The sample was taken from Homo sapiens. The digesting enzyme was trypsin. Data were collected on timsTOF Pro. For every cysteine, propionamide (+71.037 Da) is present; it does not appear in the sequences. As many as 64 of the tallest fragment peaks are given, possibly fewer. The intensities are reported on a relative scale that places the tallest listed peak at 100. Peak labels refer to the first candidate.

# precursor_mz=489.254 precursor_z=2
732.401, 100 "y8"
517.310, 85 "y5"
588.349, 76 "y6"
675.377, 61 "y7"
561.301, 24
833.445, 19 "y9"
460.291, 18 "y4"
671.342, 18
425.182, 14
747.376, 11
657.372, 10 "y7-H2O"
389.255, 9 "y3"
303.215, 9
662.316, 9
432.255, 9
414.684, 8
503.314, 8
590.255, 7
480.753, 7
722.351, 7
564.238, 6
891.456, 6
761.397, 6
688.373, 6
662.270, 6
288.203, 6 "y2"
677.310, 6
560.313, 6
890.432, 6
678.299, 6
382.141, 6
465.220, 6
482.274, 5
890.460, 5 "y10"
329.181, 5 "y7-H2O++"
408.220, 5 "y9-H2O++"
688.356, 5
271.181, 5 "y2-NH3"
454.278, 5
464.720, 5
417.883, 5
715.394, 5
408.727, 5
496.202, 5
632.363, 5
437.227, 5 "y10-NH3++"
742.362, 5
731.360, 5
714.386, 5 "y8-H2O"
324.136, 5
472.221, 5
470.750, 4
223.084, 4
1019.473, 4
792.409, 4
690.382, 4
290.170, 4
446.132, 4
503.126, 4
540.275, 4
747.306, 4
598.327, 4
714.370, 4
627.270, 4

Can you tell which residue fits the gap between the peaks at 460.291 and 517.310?
The two peaks differ by 57.019; this matches glycine (G), residue mass 57.021.

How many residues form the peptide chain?
11 residues.

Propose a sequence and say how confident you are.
{"SGTGSAGATIR": "very strong"}

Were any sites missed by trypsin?
No site was missed.

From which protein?
Phosphoglucomutase-1 (PGM1, P36871), residues 505 to 515.